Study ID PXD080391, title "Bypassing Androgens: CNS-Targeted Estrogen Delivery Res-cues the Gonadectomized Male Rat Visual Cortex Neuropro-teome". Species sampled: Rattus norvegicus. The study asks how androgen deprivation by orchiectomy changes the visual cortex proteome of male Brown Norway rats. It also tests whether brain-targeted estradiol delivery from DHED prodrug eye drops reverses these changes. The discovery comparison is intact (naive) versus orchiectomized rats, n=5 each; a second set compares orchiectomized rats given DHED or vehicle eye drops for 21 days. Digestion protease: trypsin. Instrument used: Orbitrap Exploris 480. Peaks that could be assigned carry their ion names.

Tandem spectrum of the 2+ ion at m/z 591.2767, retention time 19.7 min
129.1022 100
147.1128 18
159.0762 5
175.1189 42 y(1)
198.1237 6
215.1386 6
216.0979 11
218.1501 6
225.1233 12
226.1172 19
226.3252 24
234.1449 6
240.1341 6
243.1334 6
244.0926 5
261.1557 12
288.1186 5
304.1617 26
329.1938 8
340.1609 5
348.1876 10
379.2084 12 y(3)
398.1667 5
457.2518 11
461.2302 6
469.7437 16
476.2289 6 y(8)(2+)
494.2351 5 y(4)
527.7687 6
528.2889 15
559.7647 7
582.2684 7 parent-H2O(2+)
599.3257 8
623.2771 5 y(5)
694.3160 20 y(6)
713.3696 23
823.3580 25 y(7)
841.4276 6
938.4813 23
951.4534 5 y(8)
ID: ETKEAEDGFR
ID confidence: high, 99%
Formula: C49H76N14O20 | Monoisotopic mass: 1180.5360 Da | Bond coverage: 7 of 9 | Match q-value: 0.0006 | Neutral mass: 1180.539 Da | Order not fixed by the main ion series: E1-T2, G8-F9